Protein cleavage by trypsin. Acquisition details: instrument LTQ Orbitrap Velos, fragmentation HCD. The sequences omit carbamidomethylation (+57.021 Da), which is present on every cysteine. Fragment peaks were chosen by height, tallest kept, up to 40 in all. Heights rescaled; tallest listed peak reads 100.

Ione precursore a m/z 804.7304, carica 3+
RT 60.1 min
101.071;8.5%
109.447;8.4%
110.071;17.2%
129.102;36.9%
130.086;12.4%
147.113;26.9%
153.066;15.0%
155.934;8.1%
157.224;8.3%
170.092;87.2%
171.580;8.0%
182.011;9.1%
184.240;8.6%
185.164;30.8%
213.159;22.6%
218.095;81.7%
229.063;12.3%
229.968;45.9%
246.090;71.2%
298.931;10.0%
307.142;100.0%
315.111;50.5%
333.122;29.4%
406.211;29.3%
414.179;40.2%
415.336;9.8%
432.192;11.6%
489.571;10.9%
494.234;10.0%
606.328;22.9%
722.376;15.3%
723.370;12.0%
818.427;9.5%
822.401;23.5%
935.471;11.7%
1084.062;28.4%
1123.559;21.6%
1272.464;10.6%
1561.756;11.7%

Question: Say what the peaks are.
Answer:
147.11,y1
307.14,y2
406.21,y3
606.33,y5
822.40,y7
1123.56,y10
723.37,y13++
1084.06,y20++
246.09,b2
333.12,b3
432.19,b4
129.10,y1-H2O
130.09,y1-NH3
229.06,b2-NH3
315.11,b3-H2O
414.18,b4-H2O
218.10,a2
185.16,internal VI-CO
213.16,internal VI
110.07,H immonium

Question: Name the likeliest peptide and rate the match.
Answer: {"NMSVIAHVDHGKSTLTDSLVCK": "strong, 90%"}

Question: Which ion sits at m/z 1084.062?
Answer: The annotation at m/z 1084.062 is y20++, which stands for the last 20 residues (SVIAHVDHGKSTLTDSLVCK), charge 2+.

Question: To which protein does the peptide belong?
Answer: Elongation factor 2 (EEF2, P13639), residues 21 to 42.

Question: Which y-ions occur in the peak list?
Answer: y1, y2, y3, y5, y7, y10, y13 and y20.

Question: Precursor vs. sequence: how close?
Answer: The m/z should be 804.7385 in theory, so the error is -10.1 ppm.